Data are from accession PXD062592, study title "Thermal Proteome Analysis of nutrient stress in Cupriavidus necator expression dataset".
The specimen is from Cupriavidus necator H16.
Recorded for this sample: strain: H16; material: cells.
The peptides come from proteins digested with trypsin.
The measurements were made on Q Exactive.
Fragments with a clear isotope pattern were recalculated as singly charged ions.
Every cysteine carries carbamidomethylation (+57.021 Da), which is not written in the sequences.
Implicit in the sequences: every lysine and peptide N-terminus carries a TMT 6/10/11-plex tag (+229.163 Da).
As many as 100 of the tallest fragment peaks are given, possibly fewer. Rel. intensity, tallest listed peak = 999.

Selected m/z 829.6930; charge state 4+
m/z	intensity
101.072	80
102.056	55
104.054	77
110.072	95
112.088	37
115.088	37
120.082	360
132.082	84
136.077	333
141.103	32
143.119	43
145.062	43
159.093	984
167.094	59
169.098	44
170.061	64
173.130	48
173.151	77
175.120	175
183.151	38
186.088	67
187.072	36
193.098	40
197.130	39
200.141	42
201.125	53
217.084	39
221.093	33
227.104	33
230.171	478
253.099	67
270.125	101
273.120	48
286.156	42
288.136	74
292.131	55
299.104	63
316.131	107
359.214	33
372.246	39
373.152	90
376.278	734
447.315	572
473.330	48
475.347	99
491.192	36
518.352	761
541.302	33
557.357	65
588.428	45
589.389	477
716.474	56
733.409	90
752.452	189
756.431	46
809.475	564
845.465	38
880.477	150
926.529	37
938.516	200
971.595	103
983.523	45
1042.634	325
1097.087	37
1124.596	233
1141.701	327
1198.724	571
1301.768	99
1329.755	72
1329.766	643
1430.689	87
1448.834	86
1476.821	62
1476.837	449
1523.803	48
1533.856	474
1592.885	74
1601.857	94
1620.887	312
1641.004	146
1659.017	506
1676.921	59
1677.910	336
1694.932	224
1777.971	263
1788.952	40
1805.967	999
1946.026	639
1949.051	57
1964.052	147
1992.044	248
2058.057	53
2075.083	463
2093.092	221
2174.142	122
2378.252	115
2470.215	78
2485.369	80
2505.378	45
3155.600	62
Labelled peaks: y1 (376.28), y2 (447.32), y3 (518.35), y4 (589.39), y5 (752.45), y6 (809.48), y7 (938.52), y8 (1124.60), b1 (359.21), b2 (716.47), b5 (971.60), b6 (1042.63), b7 (1141.70), b8 (1198.72), b9 (1329.76), b10 (1476.82), b11 (1533.86), b12 (1620.89), b13 (1677.91), b14 (1805.97), b15 (1992.04), b16 (2093.09), b18 (2378.25), b14-17 (1788.95), b16-18 (2075.08), b17-18 (2174.14), a9 (1301.77), a10 (1448.83), a12 (1592.89), a14 (1777.97), a15 (1964.05), int(GS) (145.06), int(TV-28) (173.13), int(GQ) (186.09), int(EG) (187.07), int(GY-28) (193.10), int(TV) (201.13), int(GY) (221.09), int(WT-18) (270.13), int(SGQ) (273.12), int(VW) (286.16), int(WT) (288.14), int(FGS) (292.13), int(WE) (316.13), int(WEG) (373.15), imm. Q (101.07), imm. E (102.06), imm. M (104.05), imm. F (120.08), imm. Y (136.08), imm. W (159.09), tag ion (230.17)
Best match: EKGPTAVGMFGSGQWTVWEGYAAAK (confidence 99%)
PTMs: only the fixed ones
Calculated monoisotopic mass: 3314.7367 Da
Intensity explained: 71%
Cleavages seen: 22 of 24
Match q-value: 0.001
Source protein: Periplasmic nitrate reductase (napA, P39185)
Protein's organism: Cupriavidus necator
Neutral mass: 3314.743 Da